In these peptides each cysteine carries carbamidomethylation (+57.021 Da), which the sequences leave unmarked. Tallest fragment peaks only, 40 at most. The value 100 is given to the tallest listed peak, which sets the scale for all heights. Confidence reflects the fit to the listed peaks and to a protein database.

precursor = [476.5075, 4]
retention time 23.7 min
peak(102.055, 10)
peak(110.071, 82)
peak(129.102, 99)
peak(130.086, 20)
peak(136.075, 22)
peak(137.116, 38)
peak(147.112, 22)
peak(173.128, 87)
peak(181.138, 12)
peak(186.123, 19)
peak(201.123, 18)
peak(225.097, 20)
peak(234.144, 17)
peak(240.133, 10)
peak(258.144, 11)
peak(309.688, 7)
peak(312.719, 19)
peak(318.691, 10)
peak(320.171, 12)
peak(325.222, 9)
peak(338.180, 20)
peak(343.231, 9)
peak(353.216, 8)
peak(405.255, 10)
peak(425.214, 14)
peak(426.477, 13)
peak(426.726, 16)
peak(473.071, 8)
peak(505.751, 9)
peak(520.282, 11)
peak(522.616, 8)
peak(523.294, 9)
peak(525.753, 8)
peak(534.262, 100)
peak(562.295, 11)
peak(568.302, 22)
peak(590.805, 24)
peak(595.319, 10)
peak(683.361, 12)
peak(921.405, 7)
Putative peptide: SLHSIGKIGGAQNRSYSK
Match confidence: high
Calculated mass: 1902.0072 Da
Precursor mass error: -3.3 ppm
Order not fixed by the main ion series: S1-L2, G10-Y16
Annotation: {"imm. H": 110.071, "y1-H2O": 129.102, "y1-NH3": 130.086, "imm. Y": 136.075, "y1": 147.112, "a2": 173.128, "internal GK": 186.123, "b2": 201.123, "internal HS": 225.097, "y2": 234.144, "internal SIG-H2O": 240.133, "internal SIG": 258.144, "b3-H2O": 320.171, "b3": 338.180, "b4": 425.214, "y16 4+": 426.477, "y16 4+ M+1": 426.726, "y9 2+": 505.751, "b5-H2O": 520.282, "y15 3+": 522.616, "y10-NH3 2+": 525.753, "y10 2+": 534.262, "y16 3+": 568.302, "y11 2+": 590.805, "b6": 595.319, "y13 2+": 683.361}

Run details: The sample material stems from Homo sapiens. The sample: material: cell lysate; method: SILAC, Q Exactive; silac pair: MCF-10A vs MCF-7. The method of fragmentation was HCD.